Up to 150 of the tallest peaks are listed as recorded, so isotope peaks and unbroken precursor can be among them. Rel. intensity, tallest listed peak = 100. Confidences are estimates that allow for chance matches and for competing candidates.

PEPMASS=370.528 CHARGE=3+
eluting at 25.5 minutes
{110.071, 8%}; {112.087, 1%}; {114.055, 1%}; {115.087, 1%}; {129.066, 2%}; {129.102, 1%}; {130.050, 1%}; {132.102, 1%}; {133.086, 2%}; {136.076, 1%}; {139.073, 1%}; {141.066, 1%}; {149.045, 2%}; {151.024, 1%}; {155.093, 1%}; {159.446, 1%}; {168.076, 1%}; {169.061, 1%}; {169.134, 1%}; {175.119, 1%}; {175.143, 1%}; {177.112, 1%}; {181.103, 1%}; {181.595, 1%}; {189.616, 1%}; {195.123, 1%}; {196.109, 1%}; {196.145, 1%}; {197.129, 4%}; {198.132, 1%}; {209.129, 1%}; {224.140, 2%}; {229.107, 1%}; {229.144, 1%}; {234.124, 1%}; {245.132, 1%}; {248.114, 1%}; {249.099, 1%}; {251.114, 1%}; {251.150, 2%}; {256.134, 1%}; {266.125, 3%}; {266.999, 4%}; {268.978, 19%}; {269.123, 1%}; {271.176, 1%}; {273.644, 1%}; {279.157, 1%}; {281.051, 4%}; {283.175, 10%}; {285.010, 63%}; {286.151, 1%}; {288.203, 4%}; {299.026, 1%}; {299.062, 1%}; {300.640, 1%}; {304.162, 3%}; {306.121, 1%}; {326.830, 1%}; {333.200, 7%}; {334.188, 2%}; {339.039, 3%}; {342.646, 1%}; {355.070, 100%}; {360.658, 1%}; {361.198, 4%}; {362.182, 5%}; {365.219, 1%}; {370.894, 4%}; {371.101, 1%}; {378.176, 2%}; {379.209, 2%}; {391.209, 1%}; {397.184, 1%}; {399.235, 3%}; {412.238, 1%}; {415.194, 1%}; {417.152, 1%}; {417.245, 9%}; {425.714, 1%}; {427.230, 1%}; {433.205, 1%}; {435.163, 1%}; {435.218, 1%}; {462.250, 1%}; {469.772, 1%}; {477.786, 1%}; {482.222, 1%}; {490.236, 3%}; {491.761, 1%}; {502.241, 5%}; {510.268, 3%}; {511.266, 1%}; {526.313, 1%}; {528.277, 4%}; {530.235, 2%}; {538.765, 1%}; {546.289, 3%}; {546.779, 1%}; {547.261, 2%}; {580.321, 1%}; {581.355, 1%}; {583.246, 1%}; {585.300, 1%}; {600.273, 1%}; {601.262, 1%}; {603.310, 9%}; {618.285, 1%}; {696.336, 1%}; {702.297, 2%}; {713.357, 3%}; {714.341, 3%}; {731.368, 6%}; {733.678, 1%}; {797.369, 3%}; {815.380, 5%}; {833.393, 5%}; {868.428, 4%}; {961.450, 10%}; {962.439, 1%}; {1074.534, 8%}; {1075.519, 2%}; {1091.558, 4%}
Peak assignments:
y1 132.102
y2 288.203
y3 417.245
y3 2+ 209.129
y4 546.289
y5 603.310
y6 731.368
y7 868.428
b3 379.209
y2-NH3 271.176
y3-H2O 399.235
y4-H2O 528.277
y5-H2O 585.300
y6-H2O 713.357
y6-NH3 714.341
y7-H2O 2+ 425.714
b2-H2O 224.140
b3-H2O 361.198
b3-NH3 362.182
b3-H2O 2+ 181.103
b3-NH3 2+ 181.595
b4-H2O 2+ 245.132
b5-NH3 547.261
b8-NH3 961.450
internal EER-H2O 397.184
internal EER 415.194
Imm-H 110.071
Imm-R-NH3 112.087
Top hit: QIHQGEERL
Match probability: 0.99
Mods: none
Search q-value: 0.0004
Observed mass: 1108.562 Da

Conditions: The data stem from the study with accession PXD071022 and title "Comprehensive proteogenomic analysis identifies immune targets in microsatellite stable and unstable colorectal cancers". Organism(s): Homo sapiens. The sample: material: primary tumor tissue (colon); clinical group: mucinous adenocarcinoma; extract: HLA class I peptides (W6/32 immunoprecipitation). Proteolytic digestion was not part of the sample preparation. The mass spectrometer was Orbitrap Ascend.